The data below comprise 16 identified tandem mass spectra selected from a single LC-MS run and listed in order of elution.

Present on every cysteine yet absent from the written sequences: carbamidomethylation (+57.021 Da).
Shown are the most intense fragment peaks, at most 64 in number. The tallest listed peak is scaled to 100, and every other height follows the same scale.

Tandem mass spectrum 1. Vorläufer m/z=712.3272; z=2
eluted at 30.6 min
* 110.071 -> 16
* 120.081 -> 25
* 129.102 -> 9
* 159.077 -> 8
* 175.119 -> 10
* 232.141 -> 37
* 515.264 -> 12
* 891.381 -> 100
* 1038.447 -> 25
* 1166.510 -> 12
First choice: TGVGAFPSSSDADGR, probability 90%
Modified residues: none; Molecular formula: C58H90N18O24; Backbone bonds with an ion: 6 of 14; Precursor neutral mass: 1422.640 Da; Residues whose order the peaks leave open: T1-G2, G4-A5, P7-D13
Fragment ions: 175.119 -> y1, 232.141 -> y2, 891.381 -> y9, 1038.447 -> y10, 1166.510 -> y12, 159.077 -> b2, 515.264 -> b6-H2O, 120.081 -> imm(F)

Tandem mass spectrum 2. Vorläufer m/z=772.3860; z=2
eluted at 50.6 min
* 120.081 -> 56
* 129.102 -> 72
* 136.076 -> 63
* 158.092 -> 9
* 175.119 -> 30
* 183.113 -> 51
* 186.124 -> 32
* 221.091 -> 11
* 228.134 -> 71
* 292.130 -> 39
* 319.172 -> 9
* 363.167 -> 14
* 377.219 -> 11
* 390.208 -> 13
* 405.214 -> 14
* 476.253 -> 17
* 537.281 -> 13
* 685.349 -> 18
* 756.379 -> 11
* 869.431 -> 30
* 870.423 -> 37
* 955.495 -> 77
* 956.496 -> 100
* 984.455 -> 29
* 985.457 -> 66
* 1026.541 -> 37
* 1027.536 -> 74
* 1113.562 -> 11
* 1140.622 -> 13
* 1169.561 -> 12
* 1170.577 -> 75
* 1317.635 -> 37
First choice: GAVFGKDNAFFASGR, probability 99%
Modified residues: none; Molecular formula: C70H102N20O20; Backbone bonds with an ion: 8 of 14; Precursor neutral mass: 1542.757 Da; Residues whose order the peaks leave open: G1-V3, G5-K6, N8-F10, S13-G14
Fragment ions: 175.119 -> y1, 319.172 -> y3, 390.208 -> y4, 537.281 -> y5, 869.431 -> y8, 984.455 -> y9, 1169.561 -> y11, 228.134 -> b3, 158.092 -> y1-NH3, 363.167 -> internal FASG, 120.081 -> imm(F)

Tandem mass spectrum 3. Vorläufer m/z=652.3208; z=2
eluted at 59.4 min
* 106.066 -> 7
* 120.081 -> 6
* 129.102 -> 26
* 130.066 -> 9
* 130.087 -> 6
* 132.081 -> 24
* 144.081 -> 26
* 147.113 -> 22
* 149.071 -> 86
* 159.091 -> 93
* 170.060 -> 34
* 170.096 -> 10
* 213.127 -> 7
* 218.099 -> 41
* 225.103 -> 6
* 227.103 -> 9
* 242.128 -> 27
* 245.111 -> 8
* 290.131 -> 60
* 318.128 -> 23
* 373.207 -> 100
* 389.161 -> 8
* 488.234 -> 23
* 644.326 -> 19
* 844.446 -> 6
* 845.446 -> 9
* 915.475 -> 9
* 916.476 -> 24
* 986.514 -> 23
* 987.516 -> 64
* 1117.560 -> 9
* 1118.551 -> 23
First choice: WMAASLGVDPEK, probability 99%
Modified residues: none; Molecular formula: C58H90N14O18S; Backbone bonds with an ion: 8 of 11; Precursor neutral mass: 1302.627 Da; Residues whose order the peaks leave open: S5-L6, G7-V8, P10-E11
Fragment ions: 147.113 -> y1, 373.207 -> y3, 488.234 -> y4, 644.326 -> y6, 844.446 -> y8, 915.475 -> y9, 986.514 -> y10, 1117.560 -> y11, 318.128 -> b2, 389.161 -> b3, 129.102 -> y1-H2O, 130.087 -> y1-NH3, 290.131 -> a2, 227.103 -> internal PE, 159.091 -> imm(W)

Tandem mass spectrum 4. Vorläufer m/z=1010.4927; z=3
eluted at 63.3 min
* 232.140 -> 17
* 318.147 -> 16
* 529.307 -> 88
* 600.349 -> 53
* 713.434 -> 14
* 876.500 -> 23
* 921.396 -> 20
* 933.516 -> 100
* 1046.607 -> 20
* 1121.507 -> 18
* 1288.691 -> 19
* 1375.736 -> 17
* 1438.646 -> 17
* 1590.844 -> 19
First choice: AKAAYDDADTVM[+15.9949]AVNTSGGQIGYLAPTVGR isolated at M+1, probability 85%
Modified residues: oxidation on M12; Molecular formula: C129H206N36O46S; Backbone bonds with an ion: 12 of 29; Precursor neutral mass: 3028.456 Da (M+1 peak); Residues whose order the peaks leave open: A1-D9, T10-V11, M12-V14, N15-T16, G18-Q20, P26-V28, G29-R30
Fragment ions: 232.140 -> y2, 529.307 -> y5, 600.349 -> y6, 713.434 -> y7, 876.500 -> y8, 933.516 -> y9, 1046.607 -> y10, 1288.691 -> y13, 1375.736 -> y14, 1590.844 -> y16, 921.396 -> b9, 1121.507 -> b11, 1438.646 -> b14, 318.147 -> internal VM[+15.9949]A

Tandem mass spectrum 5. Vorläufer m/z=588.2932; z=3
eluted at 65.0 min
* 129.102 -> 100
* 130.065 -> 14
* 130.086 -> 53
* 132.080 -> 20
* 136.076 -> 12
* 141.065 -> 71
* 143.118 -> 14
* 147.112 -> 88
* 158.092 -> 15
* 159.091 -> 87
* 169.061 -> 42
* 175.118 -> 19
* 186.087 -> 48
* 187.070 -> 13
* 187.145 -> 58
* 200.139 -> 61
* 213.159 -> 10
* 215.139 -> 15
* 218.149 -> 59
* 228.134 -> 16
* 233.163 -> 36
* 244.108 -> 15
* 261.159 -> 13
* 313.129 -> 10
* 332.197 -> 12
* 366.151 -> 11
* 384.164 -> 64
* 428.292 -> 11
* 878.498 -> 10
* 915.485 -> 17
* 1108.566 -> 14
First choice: ANGWNLNDMRYPLAK, probability 90%
Modified residues: none; Molecular formula: C78H119N23O22S; Backbone bonds with an ion: 3 of 14; Precursor neutral mass: 1761.858 Da; Residues whose order the peaks leave open: A1-N2, G3-L13
Fragment ions: 147.112 -> y1, 218.149 -> y2, 186.087 -> b2, 129.102 -> y1-H2O, 130.086 -> y1-NH3, 200.139 -> y2-H2O, 169.061 -> b2-NH3, 158.092 -> a2, 228.134 -> internal NL, 244.108 -> internal GW, 136.076 -> imm(Y), 159.091 -> imm(W)

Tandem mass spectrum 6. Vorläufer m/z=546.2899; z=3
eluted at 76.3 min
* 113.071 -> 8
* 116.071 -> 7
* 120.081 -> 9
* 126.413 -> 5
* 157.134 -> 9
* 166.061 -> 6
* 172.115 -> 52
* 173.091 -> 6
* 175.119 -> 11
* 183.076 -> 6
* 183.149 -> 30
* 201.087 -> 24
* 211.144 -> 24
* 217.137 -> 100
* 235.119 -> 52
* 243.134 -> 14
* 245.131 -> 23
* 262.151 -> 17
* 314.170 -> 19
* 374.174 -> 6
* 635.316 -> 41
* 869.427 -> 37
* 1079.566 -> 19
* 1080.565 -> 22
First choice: MLEALPLPHPFESR, probability 99%
Modified residues: none; Molecular formula: C75H117N19O20S; Backbone bonds with an ion: 7 of 13; Precursor neutral mass: 1635.848 Da; Residues whose order the peaks leave open: M1-L2, A4-L5, P6-L7, P8-H9, P10-E12
Fragment ions: 175.119 -> y1, 262.151 -> y2, 635.316 -> y5, 869.427 -> y7, 1079.566 -> y9, 245.131 -> b2, 374.174 -> b3, 217.137 -> a2, 173.091 -> internal EA-CO, 183.076 -> internal EA-H2O, 183.149 -> internal LP-CO, 201.087 -> internal EA, 211.144 -> internal LP, 235.119 -> internal PH, 243.134 -> internal LE, 314.170 -> internal LEA, 120.081 -> imm(F), 1080.565 -> y9 M+1

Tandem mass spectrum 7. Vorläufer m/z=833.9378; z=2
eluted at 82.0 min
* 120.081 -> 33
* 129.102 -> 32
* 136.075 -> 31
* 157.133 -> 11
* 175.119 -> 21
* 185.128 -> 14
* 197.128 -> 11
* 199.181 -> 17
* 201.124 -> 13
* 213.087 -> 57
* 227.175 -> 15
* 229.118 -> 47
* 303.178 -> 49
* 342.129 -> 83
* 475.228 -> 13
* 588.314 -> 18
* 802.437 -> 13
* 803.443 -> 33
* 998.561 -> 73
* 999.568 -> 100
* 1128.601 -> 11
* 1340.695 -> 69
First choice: IDVPDEPVTILGDAGR, probability 90%
Modified residues: none; Molecular formula: C72H119N19O26; Backbone bonds with an ion: 7 of 15; Precursor neutral mass: 1665.861 Da; Residues whose order the peaks leave open: I1-D2, V3-E6, P7-V8, T9-I10, G12-D13, A14-G15
Fragment ions: 175.119 -> y1, 303.178 -> y3, 475.228 -> y5, 588.314 -> y6, 802.437 -> y8, 998.561 -> y10, 229.118 -> b2, 201.124 -> a2, 342.129 -> internal PDE

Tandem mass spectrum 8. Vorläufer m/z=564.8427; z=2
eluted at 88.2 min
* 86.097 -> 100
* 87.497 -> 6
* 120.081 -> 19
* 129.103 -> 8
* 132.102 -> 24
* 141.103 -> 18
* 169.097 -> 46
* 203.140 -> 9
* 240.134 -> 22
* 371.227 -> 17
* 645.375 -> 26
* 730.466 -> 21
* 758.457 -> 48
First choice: RVEIFIPAAL, probability 90%
Modified residues: none; Molecular formula: C54H89N13O13; Backbone bonds with an ion: 4 of 9; Precursor neutral mass: 1127.671 Da; Residues whose order the peaks leave open: R1-F5, P7-A8
Fragment ions: 132.102 -> y1, 203.140 -> y2, 371.227 -> y4, 645.375 -> b5, 758.457 -> b6, 730.466 -> a6, 141.103 -> internal PA-CO, 169.097 -> internal PA, 240.134 -> internal PAA, 86.097 -> imm(L/I), 120.081 -> imm(F)

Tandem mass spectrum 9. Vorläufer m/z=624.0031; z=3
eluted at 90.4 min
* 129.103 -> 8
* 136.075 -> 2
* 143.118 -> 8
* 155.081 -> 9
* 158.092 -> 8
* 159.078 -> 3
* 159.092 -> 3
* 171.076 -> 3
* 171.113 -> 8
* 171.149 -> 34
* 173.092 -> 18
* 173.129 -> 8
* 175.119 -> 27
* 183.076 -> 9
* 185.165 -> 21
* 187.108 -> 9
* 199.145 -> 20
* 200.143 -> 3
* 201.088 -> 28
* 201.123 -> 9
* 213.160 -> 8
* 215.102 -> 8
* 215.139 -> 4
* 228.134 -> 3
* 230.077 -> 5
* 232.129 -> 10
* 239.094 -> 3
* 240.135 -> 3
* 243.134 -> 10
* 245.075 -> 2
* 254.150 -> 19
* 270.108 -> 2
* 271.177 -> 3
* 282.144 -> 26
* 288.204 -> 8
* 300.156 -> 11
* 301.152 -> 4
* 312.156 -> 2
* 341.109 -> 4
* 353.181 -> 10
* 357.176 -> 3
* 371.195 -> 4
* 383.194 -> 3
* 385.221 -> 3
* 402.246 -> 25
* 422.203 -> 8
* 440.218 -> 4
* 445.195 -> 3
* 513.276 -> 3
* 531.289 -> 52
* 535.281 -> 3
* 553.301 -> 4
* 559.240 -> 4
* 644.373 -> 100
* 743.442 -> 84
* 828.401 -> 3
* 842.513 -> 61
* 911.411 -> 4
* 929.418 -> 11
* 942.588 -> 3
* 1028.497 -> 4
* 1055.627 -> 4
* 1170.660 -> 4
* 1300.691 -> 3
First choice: EAVASLEDGGVVVIENLR, probability 99%
Modified residues: none; Molecular formula: C80H136N22O29; Backbone bonds with an ion: 13 of 17; Precursor neutral mass: 1868.987 Da; Residues whose order the peaks leave open: E1-A2, S5-E7
Fragment ions: 175.119 -> y1, 288.204 -> y2, 402.246 -> y3, 531.289 -> y4, 644.373 -> y5, 743.442 -> y6, 842.513 -> y7, 1055.627 -> y10, 1170.660 -> y11, 201.088 -> b2, 300.156 -> b3, 371.195 -> b4, 929.418 -> b10, 1028.497 -> b11, 158.092 -> y1-NH3, 271.177 -> y2-NH3, 385.221 -> y3-NH3, 513.276 -> y4-H2O, 183.076 -> b2-H2O, 282.144 -> b3-H2O, 353.181 -> b4-H2O, 440.218 -> b5-H2O, 553.301 -> b6-H2O, 911.411 -> b10-H2O, 173.092 -> a2, 143.118 -> internal AV-CO, 159.078 -> internal AS, 171.113 -> internal AV, 171.149 -> internal VV-CO, 173.129 -> internal SL-CO, 185.165 -> internal VI-CO, 199.145 -> internal VV, 201.123 -> internal SL, 213.160 -> internal VI, 215.139 -> internal LE-CO, 228.134 -> internal NL, 230.077 -> internal DGG, 243.134 -> internal LE, 245.075 -> internal ED, 357.176 -> internal IEN, 445.195 -> internal SLED

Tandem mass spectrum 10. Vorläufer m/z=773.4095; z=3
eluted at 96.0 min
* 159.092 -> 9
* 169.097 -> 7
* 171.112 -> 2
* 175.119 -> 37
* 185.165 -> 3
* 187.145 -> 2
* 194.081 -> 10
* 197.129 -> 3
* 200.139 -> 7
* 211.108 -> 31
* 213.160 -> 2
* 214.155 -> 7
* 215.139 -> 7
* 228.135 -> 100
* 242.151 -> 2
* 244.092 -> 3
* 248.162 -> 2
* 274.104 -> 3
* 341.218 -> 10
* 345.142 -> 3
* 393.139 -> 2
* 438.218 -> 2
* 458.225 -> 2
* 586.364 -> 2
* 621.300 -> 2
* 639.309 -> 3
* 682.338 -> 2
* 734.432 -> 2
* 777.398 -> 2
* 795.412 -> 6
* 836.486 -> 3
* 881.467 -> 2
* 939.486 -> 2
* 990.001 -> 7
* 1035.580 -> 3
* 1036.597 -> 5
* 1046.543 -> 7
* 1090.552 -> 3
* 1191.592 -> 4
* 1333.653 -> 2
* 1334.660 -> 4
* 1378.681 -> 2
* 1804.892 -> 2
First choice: VQITDGAIVAAANLADRYVSDR, probability 90%
Modified residues: none; Molecular formula: C99H164N30O34; Backbone bonds with an ion: 6 of 21; Precursor neutral mass: 2317.207 Da; Residues whose order the peaks leave open: V1-Q2, T4-D5, G6-D16, Y18-D21
Fragment ions: 175.119 -> y1, 639.309 -> y5, 795.412 -> y6, 881.467 -> y17++, 228.135 -> b2, 341.218 -> b3, 621.300 -> y5-H2O, 777.398 -> y6-H2O, 1333.653 -> y12-NH3, 211.108 -> b2-NH3, 200.139 -> a2, 171.112 -> internal VA, 185.165 -> internal IV-CO, 187.145 -> internal IT-CO, 197.129 -> internal IT-H2O, 213.160 -> internal IV, 214.155 -> internal QI-CO, 215.139 -> internal IT, 242.151 -> internal QI, 244.092 -> internal DGA, 274.104 -> internal TDG, 345.142 -> internal TDGA, 458.225 -> internal QITD, 1334.660 -> y12-NH3 M+1

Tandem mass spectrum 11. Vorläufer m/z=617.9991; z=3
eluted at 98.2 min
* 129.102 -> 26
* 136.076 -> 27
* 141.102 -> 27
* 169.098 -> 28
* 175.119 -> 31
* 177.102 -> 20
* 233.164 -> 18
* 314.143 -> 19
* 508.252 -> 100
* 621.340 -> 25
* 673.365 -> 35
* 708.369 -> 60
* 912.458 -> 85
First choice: FLGQQVPAVGFSLGFER, probability 90%
Modified residues: none; Molecular formula: C87H130N22O23; Backbone bonds with an ion: 6 of 16; Precursor neutral mass: 1850.975 Da; Residues whose order the peaks leave open: F1-V6, P7-V9, G10-F11, G14-E16
Fragment ions: 175.119 -> y1, 508.252 -> y4, 621.340 -> y5, 708.369 -> y6, 912.458 -> y8, 673.365 -> b6, 233.164 -> a2, 141.102 -> internal PA-CO, 169.098 -> internal PA

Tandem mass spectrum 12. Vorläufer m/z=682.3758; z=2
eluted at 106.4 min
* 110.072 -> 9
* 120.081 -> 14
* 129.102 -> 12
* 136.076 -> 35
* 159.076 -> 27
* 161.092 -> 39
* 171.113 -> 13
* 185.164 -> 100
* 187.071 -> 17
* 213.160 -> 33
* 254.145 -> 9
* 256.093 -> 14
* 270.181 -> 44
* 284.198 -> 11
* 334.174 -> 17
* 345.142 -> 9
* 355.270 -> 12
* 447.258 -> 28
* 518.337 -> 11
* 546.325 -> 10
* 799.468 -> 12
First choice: VIGLYLGTLGTDAA, probability 90%
Modified residues: none; Molecular formula: C62H102N14O20; Backbone bonds with an ion: 4 of 13; Precursor neutral mass: 1362.737 Da; Residues whose order the peaks leave open: V1-I2, L4-Y5, L6-D12
Fragment ions: 161.092 -> y2, 213.160 -> b2, 270.181 -> b3, 546.325 -> b5, 799.468 -> b8-H2O, 185.164 -> a2, 518.337 -> a5, 159.076 -> internal GT, 171.113 -> internal IG, 187.071 -> internal DA, 284.198 -> internal IGL, 334.174 -> internal GLY, 345.142 -> internal GTDA, 447.258 -> internal IGLY, 136.076 -> imm(Y)

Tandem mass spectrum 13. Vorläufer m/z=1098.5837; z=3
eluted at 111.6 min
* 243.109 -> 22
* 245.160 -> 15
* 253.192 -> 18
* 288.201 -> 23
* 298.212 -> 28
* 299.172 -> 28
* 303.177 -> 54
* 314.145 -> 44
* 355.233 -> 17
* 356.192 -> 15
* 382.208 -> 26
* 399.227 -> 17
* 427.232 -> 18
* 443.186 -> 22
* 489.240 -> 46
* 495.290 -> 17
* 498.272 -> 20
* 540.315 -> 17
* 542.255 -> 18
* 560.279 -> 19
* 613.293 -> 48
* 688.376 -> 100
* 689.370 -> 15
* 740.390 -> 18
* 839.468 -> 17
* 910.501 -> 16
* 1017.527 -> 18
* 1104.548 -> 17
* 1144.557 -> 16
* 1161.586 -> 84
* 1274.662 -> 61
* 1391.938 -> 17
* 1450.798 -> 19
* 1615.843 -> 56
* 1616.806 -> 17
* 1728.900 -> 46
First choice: ALIGGQAEVAVVDINDLGGNILGSTLDKAGEQR, probability 99%
Modified residues: none; Molecular formula: C140H237N41O50; Backbone bonds with an ion: 17 of 32; Precursor neutral mass: 3292.729 Da; Residues whose order the peaks leave open: A1-I3, G5-Q6, A7-E8, V11-N15, G18-I21, T25-D27, G30-E31, Q32-R33
Fragment ions: 303.177 -> y2, 489.240 -> y4, 560.279 -> y5, 688.376 -> y6, 1017.527 -> y9, 1104.548 -> y10, 1161.586 -> y11, 1274.662 -> y12, 1615.843 -> y16, 1728.900 -> y17, 298.212 -> b3, 355.233 -> b4, 540.315 -> b6, 740.390 -> b8, 839.468 -> b9, 910.501 -> b10, 1450.798 -> b15, 1144.557 -> y11-NH3, 243.109 -> internal GGQ, 314.145 -> internal GGQA, 356.192 -> internal IGGQ

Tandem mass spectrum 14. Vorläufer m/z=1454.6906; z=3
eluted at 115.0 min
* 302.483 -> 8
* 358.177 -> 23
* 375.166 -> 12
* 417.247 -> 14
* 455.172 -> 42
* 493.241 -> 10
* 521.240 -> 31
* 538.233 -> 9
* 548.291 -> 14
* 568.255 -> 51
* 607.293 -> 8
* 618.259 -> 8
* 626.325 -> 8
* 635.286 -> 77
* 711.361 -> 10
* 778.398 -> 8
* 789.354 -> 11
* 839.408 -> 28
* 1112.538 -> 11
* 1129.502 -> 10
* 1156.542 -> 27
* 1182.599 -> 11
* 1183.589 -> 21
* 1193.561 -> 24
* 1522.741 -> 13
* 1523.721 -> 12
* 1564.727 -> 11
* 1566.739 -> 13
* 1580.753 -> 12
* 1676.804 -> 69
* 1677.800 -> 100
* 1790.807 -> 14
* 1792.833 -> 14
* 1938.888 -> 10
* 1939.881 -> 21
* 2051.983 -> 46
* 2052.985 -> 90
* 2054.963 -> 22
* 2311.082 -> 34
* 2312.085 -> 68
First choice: DAMHIPITDAQLEENPYLPPYYNPGPQDETIQYMLER, probability 90%
Modified residues: none; Molecular formula: C195H289N47O63S2; Backbone bonds with an ion: 15 of 36; Precursor neutral mass: 4361.050 Da; Residues whose order the peaks leave open: D1-H4, P6-I7, T8-Q11, L12-E14, N15-Y17, P19-Y22, P24-G25, P26-D28, E29-I31, L35-R37
Fragment ions: 417.247 -> y3, 548.291 -> y4, 711.361 -> y5, 839.408 -> y6, 1182.599 -> y9, 1522.741 -> y12, 1676.804 -> y14, 1790.807 -> y15, 2311.082 -> y19, 1792.833 -> y30++, 455.172 -> b4, 568.255 -> b5, 778.398 -> b7, 1193.561 -> b11, 1564.727 -> b14, 1938.888 -> b17, 2051.983 -> b18, 358.177 -> internal PPY, 375.166 -> internal NPY, 521.240 -> internal PPYY, 538.233 -> internal PYYN, 635.286 -> internal PPYYN, 1677.800 -> y14 M+1, 1939.881 -> b17 M+1, 2052.985 -> b18 M+1, 2312.085 -> y19 M+1

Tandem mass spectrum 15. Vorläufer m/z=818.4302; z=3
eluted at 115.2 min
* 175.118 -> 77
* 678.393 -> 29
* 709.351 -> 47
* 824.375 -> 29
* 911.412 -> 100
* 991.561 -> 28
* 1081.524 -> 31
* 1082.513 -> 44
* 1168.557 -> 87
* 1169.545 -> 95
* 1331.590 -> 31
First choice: ELKPDLILSLYSGISDIEYER, probability 90%
Modified residues: none; Molecular formula: C111H177N25O37; Backbone bonds with an ion: 7 of 20; Precursor neutral mass: 2452.269 Da; Residues whose order the peaks leave open: E1-L10, G13-I14, I17-E20
Fragment ions: 175.118 -> y1, 709.351 -> y5, 824.375 -> y6, 911.412 -> y7, 1081.524 -> y9, 1168.557 -> y10, 1331.590 -> y11, 678.393 -> b6-H2O

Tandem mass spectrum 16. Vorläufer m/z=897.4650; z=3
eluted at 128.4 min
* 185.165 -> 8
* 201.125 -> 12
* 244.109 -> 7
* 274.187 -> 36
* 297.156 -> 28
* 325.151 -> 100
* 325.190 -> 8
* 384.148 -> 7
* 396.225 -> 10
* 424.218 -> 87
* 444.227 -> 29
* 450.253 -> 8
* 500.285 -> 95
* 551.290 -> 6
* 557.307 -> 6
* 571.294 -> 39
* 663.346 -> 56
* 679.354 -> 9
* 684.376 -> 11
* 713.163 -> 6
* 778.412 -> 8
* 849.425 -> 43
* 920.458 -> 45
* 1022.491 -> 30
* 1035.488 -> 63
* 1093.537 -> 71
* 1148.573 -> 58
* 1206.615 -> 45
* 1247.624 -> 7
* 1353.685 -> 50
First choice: TVWGIGLTTIAGDGTVLDAWYPEVR, probability 90%
Modified residues: none; Molecular formula: C124H188N30O37; Backbone bonds with an ion: 10 of 24; Source protein: 2,3,4,5-tetrahydropyridine-2,6-dicarboxylate N-succinyltransferase (dapD, A0AAD3ZZT7); Precursor neutral mass: 2689.373 Da; Residues whose order the peaks leave open: T1-V2, W3-G4, G6-V16, P22-E23, V24-R25
Fragment ions: 274.187 -> y2, 500.285 -> y4, 663.346 -> y5, 849.425 -> y6, 920.458 -> y7, 1035.488 -> y8, 1148.573 -> y9, 201.125 -> b2, 444.227 -> b4, 557.307 -> b5, 244.109 -> internal WG

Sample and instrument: The sample under study is from Microbacterium sp. Recorded for this sample: strain: HG3. The proteins were cleaved with trypsin. Acquisition instrument: Q Exactive HF.